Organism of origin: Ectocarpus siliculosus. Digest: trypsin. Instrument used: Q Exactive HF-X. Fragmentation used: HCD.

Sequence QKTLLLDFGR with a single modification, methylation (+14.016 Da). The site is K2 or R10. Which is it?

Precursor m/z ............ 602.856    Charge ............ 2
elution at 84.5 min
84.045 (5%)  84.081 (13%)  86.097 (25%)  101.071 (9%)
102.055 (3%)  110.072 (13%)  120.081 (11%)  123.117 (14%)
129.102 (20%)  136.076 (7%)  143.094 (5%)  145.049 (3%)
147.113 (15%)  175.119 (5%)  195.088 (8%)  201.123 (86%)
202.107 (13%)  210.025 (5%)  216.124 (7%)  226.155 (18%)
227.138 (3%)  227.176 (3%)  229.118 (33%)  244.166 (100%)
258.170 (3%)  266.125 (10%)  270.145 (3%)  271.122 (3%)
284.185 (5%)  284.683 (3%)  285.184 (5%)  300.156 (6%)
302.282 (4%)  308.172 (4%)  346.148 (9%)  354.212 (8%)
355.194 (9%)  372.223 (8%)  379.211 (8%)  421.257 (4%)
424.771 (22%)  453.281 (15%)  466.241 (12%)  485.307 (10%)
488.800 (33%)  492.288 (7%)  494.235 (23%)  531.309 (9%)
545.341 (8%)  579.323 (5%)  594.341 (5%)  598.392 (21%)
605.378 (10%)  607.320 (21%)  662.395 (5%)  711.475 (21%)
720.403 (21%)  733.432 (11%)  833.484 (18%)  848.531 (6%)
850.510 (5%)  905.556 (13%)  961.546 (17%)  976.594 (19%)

Compatible with y4 at 494.235, b5 at 598.392 and y6 at 720.403: K2. Not compatible: R10. The location is K2: QK(+14.02)TLLLDFGR.

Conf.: 99%
Fragment assignments: imm. Q-NH3 84.045; imm. L/I 86.097; a1 101.071; imm. F 120.081; y1 175.119; b3-H2O 354.212; b3-NH3 355.194; b3 372.223; y3 379.211; b4 485.307; y4 494.235; p-NH3^2+ 594.341; b5 598.392; y5 607.320; b6 711.475; y6 720.403; y7 833.484